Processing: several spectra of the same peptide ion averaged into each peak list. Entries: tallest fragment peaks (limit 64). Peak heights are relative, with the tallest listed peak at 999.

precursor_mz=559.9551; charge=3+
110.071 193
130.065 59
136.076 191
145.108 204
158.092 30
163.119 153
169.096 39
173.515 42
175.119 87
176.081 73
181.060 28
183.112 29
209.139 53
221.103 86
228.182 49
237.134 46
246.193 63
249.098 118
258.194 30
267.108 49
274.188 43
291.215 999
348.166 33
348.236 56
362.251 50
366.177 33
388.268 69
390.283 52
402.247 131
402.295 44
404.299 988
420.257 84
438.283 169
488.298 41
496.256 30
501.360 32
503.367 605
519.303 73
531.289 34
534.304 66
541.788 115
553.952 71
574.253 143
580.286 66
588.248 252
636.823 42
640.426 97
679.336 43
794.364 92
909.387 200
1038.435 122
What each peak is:
- y1+ +K[iTRAQ4plex], 291.215
- y2+ +I, 404.299
- y3+ +V, 503.367
- y4+ +H, 640.426
- y8++, 580.286
- y9++ +L, 636.823
- b3+ +[iTRAQ4plex]-FNL, 519.303
- b4+ +C[Carbamidomethyl], 679.336
- b5+ +D, 794.364
- b6+ +D, 909.387
- b7+ +E, 1038.435
- b8++ +H, 588.248
- y1-NH3+, 274.188
- prec-H2O+++, 553.952
- int. HV-CO, 209.139
- int. HV, 237.134
- int. EH-H2O, 249.098
- int. EH, 267.108
- int. EHV-H2O, 348.166
- int. EHV, 366.177
- immonium H, 110.071
- cleaved tag, 145.108
First choice: [iTRAQ4plex]-FNLC[Carbamidomethyl]DDEHVIK[iTRAQ4plex] (99%)
Modifications: an iTRAQ 4-plex tag on the N-terminus, carbamidomethylation on C4 and an iTRAQ 4-plex tag on K11 | Chemical formula: C68[13C]6H116N18[15N]2O22S | Calculated mass: 1676.8436 Da | Matched intensity: 68% | Protein: MATH and LRR domain-containing protein PFE0570w (PFE0570w, Q8I3Z1) | Residues: 6157-6167 | Residues whose order the peaks leave open: F1-N2

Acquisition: Species: Plasmodium falciparum. Fragmentation method: HCD.